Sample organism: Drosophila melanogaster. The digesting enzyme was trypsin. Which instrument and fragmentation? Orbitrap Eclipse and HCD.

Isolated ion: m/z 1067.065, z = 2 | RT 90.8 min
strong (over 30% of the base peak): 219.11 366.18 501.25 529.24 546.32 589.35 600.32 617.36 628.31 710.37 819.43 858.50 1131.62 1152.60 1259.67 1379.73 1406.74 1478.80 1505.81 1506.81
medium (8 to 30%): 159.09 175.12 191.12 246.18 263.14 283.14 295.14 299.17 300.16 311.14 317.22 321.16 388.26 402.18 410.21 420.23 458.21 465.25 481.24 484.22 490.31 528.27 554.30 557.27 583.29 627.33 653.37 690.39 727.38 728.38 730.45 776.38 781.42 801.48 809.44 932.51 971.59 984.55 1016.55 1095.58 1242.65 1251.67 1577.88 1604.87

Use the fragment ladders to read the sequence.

Precursor m/z 1067.065, charge 2+, neutral mass 2132.115 Da.

y series | from C-terminus | start H2O + H+ (19.018):
y2 246.18: +227.16 = a gap that may be K + V (this step gives no order)
y3 317.22: +71.04 = A
y4 388.26: +71.04 = A
y6 546.32: +158.06 = a gap that may be A + S, or G + T (this step gives no order)
y7 617.36: +71.04 = A
y8 730.45: +113.09 = L/I
y9 801.48: +71.03 = A
y10 858.50: +57.02 = G
y11 971.59: +113.09 = L/I
y12 1131.62: +160.03 = C(+57.02)
y13 1259.67: +128.05 = Q
y14 1406.74: +147.07 = F
y15 1505.81: +99.07 = V
y16 1604.87: +99.06 = V
Delta mass, final y ion to intact peptide (MH+): 528.25 = an unresolved gap

The b ladder begins at 1.007 (a proton) and is read from the N-terminus:
b2 219.11: +218.10 = a gap that may be A + F (this step gives no order)
b3 366.18: +147.07 = F
b4 529.24: +163.06 = Y
b5 628.31: +99.07 = V
b6 727.38: +99.07 = V

Combined: (218.10 Da)FYVVFQC(+57.02)LGALA(158.06 Da)AA(227.16 Da). These steps give only the mass of each gap. I and L are not distinguished.

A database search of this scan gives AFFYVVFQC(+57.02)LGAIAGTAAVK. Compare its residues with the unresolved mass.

Gap 218.10 -> AF (218.106)
Gap 158.06 -> GT (158.069)
Gap 227.16 -> VK (227.163)
Whole peptide: calculated 2132.113 Da, measured 2132.115.

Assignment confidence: 99%
Ions assigned: y2 246.18; y3 317.22; y4 388.26; y6 546.32; y7 617.36; y8 730.45; y9 801.48; y10 858.50; y11 971.59; y12 1131.62; y13 1259.67; y14 1406.74; y15 1505.81; y16 1604.87; b2 219.11; b3 366.18; b4 529.24; b5 628.31; b6 727.38; y13-NH3 1242.65; a2 191.12; a4 501.25; a5 600.32; internal YV 263.14; internal FY-CO 283.14; internal FF 295.14; internal FY 311.14; internal QC(+57.02)L 402.18; internal FYV 410.21; internal FFY 458.21; internal FFYV 557.27; y15 iso1 1506.81
Looks chimeric with: EVVEAVTVLETPPM(+15.99)IVVGAVGYIETPFGLR, charge 3, m/z 1067.91; its peaks: y1 175.12; b5 528.27; y5 589.35; b6 627.33; y6 690.39; b7 728.38; y7 819.43; y8 932.51; y9 1095.58; y10 1152.60; y11 1251.67; y13 1379.73; y14 1478.80; y15 1577.88